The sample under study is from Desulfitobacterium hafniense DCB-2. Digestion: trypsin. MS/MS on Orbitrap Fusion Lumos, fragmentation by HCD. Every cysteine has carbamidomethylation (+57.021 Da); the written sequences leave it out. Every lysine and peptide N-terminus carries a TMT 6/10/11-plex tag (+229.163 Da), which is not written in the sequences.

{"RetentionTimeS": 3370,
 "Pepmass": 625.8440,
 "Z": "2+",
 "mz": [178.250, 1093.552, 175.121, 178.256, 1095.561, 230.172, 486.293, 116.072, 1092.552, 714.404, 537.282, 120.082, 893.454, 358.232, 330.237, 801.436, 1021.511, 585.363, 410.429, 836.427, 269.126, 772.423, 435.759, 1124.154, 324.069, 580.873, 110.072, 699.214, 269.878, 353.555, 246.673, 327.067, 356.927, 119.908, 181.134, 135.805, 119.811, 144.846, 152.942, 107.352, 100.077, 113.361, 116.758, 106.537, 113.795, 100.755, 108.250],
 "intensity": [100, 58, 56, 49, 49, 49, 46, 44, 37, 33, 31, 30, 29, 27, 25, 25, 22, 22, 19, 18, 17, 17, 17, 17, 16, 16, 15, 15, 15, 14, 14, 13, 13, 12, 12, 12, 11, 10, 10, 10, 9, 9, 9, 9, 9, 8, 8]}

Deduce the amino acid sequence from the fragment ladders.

Precursor m/z = 625.8440, charge = 2+, neutral mass = 1249.673 Da.

y-ion series, C-terminus onward, starting at 19.018 (water plus a proton):
y1 175.121: +156.103 = R
y(n) 537.282: +362.161 = an open gap
y(n) 893.454: +356.172 = an open gap
Difference between MH+ and the last y ion: 357.23 = Q with the terminal +229.16

We read the b series from the N-terminus, starting from a proton (1.007):
b1 358.232: +357.225 = Q with the terminal +229.16
b2 486.293: +128.061 = Q
b3 585.363: +99.070 = V
b4 714.404: +129.041 = E
b5 801.436: +87.032 = S
Remaining mass between the last b ion and MH+ - H2O: 431.23 = an open gap

Across the two ladders, b 801.436 to the complement of y 175.121: 275.13 = possibly F + Q (order not shown)

Sequence with mass gaps: QQVES{275.13}R.

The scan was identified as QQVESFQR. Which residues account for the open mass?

- FQ: calculated 275.127, observed 275.13
Peptide mass: 1249.662 Da (calculated).

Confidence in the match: 0.95
Peak identities:
imm(F)	120.082
y1+	175.121
tag ion	230.172
a1+	330.237
b1+	358.232
b2+	486.293
y4+	537.282
b3+	585.363
b4+	714.404
b5+	801.436
y7+	893.454